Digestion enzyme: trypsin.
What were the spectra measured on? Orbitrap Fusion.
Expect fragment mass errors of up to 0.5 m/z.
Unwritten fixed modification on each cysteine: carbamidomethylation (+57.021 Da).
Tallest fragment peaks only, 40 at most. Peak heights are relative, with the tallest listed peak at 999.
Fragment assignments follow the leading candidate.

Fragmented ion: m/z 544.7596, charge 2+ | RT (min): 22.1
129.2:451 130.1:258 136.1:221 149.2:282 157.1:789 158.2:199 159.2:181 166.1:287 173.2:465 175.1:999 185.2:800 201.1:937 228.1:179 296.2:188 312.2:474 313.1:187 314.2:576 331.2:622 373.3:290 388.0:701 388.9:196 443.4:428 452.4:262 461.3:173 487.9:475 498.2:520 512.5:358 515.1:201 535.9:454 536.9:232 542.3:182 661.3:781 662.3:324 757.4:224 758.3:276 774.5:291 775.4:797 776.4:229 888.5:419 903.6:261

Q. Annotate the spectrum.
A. 136.1 -> immonium Y, 157.1 -> y1-H2O, 173.2 -> a2, 175.1 -> y1, 201.1 -> b2, 296.2 -> b3-H2O, 312.2 -> y2, 314.2 -> b3, 331.2 -> y5++, 498.2 -> y4, 535.9 -> parent-H2O++, 661.3 -> y5, 662.3 -> y5 iso1, 757.4 -> y6-H2O, 758.3 -> y6-NH3, 775.4 -> y6, 776.4 -> y6 iso1, 888.5 -> y7

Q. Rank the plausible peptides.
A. AELNYGEHR [high, 99%]

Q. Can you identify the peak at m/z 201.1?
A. The ion b2 accounts for m/z 201.1: the first 2 residues (AE), charge 1+.